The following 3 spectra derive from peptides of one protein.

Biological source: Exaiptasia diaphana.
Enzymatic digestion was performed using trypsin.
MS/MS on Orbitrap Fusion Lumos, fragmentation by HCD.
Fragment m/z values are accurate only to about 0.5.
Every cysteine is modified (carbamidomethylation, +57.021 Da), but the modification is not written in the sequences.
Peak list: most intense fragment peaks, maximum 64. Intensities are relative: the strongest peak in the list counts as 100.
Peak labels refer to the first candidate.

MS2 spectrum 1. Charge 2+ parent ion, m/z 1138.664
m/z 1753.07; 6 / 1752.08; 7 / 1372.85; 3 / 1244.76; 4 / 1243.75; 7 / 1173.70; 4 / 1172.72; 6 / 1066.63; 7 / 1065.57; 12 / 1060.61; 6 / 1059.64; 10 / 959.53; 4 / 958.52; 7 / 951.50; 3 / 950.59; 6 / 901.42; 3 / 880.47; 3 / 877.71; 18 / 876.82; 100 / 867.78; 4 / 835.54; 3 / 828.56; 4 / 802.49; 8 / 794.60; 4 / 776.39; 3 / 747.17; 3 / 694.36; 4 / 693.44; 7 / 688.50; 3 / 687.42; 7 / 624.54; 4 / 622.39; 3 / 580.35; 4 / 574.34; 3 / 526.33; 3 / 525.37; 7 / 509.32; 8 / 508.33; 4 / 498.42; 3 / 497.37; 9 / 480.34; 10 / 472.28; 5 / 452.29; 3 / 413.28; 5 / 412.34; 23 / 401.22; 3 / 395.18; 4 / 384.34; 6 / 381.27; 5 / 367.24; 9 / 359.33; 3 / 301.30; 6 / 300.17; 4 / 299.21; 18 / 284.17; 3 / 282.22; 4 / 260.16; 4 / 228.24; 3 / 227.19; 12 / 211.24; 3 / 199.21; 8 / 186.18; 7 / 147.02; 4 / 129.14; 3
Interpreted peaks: 147.02 is y1, 260.16 is y2, 359.33 is y3, 574.34 is y5, 687.42 is y6, 802.49 is y7, 901.42 is y8, 958.52 is y9, 1059.64 is y10, 1172.72 is y11, 1243.75 is y12, 1752.08 is y17, 876.82 is y17^2, 227.19 is b2, 284.17 is b3, 412.34 is b4, 525.37 is b5, 622.39 is b6, 129.14 is y1-18, 395.18 is b4-17, 508.33 is b5-17, 199.21 is a2, 384.34 is a4, 497.37 is a5, 413.28 is b4+i, 526.33 is b5+i, 688.50 is y6+i, 959.53 is y9+i, 1060.61 is y10+i, 1173.70 is y11+i, 1244.76 is y12+i, 1753.07 is y17+i
Best candidate: LLGQLPPSVQALTGVDLSQVLK
Estimated confidence: very high, 99%

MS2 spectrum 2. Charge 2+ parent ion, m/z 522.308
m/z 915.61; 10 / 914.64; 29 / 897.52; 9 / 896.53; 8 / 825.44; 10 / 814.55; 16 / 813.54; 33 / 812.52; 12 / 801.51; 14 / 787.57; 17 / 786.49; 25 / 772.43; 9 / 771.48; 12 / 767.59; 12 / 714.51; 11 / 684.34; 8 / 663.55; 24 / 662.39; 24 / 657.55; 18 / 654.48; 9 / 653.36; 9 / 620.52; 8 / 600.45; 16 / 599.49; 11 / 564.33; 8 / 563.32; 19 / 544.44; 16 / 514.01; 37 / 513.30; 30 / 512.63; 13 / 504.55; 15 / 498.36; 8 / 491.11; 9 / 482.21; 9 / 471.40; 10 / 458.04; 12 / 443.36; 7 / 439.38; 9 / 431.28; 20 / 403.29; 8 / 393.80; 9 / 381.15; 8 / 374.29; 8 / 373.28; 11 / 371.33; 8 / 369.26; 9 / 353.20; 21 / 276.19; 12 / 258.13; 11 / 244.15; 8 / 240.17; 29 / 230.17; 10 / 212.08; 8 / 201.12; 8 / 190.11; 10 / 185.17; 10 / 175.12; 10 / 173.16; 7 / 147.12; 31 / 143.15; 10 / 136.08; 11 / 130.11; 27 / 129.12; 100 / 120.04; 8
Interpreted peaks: 147.12 is y1, 431.28 is y4, 544.44 is y5, 657.55 is y6, 786.49 is y7, 393.80 is y7^2, 914.64 is y8, 458.04 is y8^2, 258.13 is b2, 684.34 is b6, 897.52 is b8, 129.12 is y1-18, 896.53 is y8-18, 240.17 is b2-18, 369.26 is b3-18, 482.21 is b4-18, 230.17 is a2, 513.30 is precursor-18^2, 915.61 is y8+i
Best candidate: EKELIANVK
Estimated confidence: very high, 99%

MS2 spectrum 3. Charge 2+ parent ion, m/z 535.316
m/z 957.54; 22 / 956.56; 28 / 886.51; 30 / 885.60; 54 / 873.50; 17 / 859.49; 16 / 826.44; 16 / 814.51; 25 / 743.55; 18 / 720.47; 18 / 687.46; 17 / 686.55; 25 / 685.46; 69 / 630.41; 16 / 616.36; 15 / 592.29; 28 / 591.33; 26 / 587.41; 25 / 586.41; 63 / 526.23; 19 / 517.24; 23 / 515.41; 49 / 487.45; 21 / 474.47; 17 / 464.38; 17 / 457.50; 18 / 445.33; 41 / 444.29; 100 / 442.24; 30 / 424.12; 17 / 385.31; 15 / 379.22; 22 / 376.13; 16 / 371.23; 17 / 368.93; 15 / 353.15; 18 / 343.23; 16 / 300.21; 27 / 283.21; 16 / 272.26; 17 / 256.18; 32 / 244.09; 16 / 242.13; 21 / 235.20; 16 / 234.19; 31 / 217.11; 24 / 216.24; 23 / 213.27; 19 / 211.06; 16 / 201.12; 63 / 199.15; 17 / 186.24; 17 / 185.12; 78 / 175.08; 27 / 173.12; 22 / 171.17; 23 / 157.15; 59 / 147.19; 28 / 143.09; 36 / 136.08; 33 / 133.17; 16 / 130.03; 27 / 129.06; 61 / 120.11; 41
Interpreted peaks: 147.19 is y1, 234.19 is y2, 444.29 is y4, 515.41 is y5, 586.41 is y6, 685.46 is y7, 343.23 is y7^2, 814.51 is y8, 885.60 is y9, 956.56 is y10, 185.12 is b2, 256.18 is b3, 385.31 is b4, 129.06 is y1-18, 217.11 is y2-17, 157.15 is a2, 526.23 is precursor-18^2, 445.33 is y4+i, 587.41 is y6+i, 686.55 is y7+i, 886.51 is y9+i, 957.54 is y10+i
Best candidate: LAAEVAAPLSK
Estimated confidence: very high, 99%

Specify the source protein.
Band 7 domain-containing protein (A0A913WYE1).

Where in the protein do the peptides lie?
EKELIANVK (279-287), LAAEVAAPLSK (367-377), LLGQLPPSVQALTGVDLSQVLK (398-419).

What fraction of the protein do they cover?
Coverage by residue: 42 of 427 (10%).